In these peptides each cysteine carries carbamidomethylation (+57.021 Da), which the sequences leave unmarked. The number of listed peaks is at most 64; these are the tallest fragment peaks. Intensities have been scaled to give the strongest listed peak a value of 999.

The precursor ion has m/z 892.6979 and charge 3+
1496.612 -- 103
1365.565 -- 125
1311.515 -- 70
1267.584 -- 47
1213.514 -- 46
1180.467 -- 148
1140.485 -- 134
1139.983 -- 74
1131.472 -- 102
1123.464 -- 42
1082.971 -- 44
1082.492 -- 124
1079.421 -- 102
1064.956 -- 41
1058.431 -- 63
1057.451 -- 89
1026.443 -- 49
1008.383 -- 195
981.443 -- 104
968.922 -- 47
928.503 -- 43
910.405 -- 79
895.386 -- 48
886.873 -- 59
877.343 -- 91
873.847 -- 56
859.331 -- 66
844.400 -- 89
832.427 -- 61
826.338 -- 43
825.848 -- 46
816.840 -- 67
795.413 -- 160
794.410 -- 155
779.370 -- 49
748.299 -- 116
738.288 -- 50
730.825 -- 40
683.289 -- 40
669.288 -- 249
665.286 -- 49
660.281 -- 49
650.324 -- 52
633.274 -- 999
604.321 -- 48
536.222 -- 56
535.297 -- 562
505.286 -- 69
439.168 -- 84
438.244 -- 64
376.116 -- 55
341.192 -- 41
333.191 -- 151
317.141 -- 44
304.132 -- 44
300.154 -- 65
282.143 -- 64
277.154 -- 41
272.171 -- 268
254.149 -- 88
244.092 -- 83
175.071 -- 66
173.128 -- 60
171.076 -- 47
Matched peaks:
m/z 272.171: y2
m/z 439.168: y3
m/z 536.222: y4
m/z 633.274: y5
m/z 317.141: y5 2+
m/z 748.299: y6
m/z 877.343: y7
m/z 1008.383: y8
m/z 1079.421: y9
m/z 1180.467: y10
m/z 1311.515: y11
m/z 175.071: b2
m/z 1365.565: b13
m/z 683.289: b13 2+
m/z 1496.612: b14
m/z 341.192: y3-H3PO4
m/z 438.244: y4-H3PO4
m/z 535.297: y5-H3PO4
m/z 650.324: y6-H3PO4
m/z 779.370: y7-H3PO4
m/z 859.331: y7-H2O
m/z 910.405: y8-H3PO4
m/z 981.443: y9-H3PO4
m/z 1082.492: y10-H3PO4
m/z 1064.956: y19-H3PO4 2+
m/z 244.092: b3-H2O
m/z 1057.451: b11-H3PO4
m/z 1267.584: b13-H3PO4
m/z 825.848: b16-H2O 2+
m/z 826.338: b16-NH3 2+
m/z 304.132: int(MTA)
m/z 376.116: int(MED)
Potential peptides:
  SSSSTS[Phospho]LNSHSPLMTAMEDPPS[Phospho]PR - 0.55
  SSSSTSLNSHS[Phospho]PLMTAMEDPPS[Phospho]PR - 0.15
  SSS[Phospho]STSLNSHSPLMTAMEDPPS[Phospho]PR - 0.10
  SSSS[Phospho]TSLNSHSPLMTAMEDPPS[Phospho]PR - 0.05
Positional isomers that this scan does not fully resolve.
Measured neutral mass: 2675.072 Da

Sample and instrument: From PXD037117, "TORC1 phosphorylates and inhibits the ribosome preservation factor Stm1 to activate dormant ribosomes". Species listed for the study: Saccharomyces cerevisiae and Homo sapiens. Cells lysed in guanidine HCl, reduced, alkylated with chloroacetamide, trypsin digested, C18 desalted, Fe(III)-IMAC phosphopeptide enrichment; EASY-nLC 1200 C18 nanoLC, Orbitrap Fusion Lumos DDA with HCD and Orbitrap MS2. The sample: extract: phosphopeptides (Fe(III)-IMAC enrichment). Analysis was carried out on Orbitrap Fusion Lumos.